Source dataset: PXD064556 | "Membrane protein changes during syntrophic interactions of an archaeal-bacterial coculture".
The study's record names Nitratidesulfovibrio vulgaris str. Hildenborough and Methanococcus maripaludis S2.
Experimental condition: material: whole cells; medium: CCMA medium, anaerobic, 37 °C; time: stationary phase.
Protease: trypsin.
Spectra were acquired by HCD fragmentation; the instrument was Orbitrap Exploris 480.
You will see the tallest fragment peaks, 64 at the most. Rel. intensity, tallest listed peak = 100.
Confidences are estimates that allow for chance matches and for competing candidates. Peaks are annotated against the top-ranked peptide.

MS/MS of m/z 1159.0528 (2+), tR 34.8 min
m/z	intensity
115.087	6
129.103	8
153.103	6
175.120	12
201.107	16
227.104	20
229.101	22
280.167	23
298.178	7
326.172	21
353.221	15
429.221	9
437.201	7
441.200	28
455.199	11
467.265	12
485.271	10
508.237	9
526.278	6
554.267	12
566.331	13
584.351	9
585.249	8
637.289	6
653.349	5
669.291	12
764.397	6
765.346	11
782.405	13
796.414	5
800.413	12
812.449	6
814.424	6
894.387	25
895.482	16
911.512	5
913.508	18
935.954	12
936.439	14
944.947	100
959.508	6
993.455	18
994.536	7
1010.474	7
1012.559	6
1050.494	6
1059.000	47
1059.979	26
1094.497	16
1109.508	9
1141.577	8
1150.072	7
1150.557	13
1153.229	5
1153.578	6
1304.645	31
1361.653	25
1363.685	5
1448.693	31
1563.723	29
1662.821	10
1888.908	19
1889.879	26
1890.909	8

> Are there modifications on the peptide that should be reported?
None.

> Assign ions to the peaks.
y1 +R = 175.120 | y3 +MM = 437.201 | y4 +A = 508.237 | y5 +E = 637.289 | y6 +Q = 765.346 | y7 +E = 894.387 | y8 +V = 993.455 | y9 +T = 1094.497 | y11 +PL = 1304.645 | y12 +G = 1361.653 | y13 +S = 1448.693 | y14 +D = 1563.723 | y17 +PEV = 1888.908 | y17^2 = 944.947 | y18^2 +M = 1010.474 | y19^2 +P = 1059.000 | y20^2 +T = 1109.508 | b3 +VTP = 298.178 | b4 +M = 429.221 | b5 +P = 526.278 | y17-H2O^2 = 935.954 | y17-NH3^2 = 936.439 | y19-NH3^2 = 1050.494 | b3-H2O = 280.167 | b16-H2O = 1662.821 | parent-NH3^2 = 1150.557 | int(PM-CO) = 201.107 | int(PE) = 227.104 | int(PM) = 229.101 | int(PEV) = 326.172 | int(PEVD) = 441.200 | int(PMPE) = 455.199 | int(PMPEV) = 554.267 | int(PMPEVD) = 669.291

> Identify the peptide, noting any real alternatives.
1) VTPMPEVDSGPLTVEQEAMMR | 99%

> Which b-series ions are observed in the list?
b3, b4 and b5.

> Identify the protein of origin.
Lon protease (lon, A0A0H3A8D8, Nitratidesulfovibrio vulgaris), residues 194 to 214.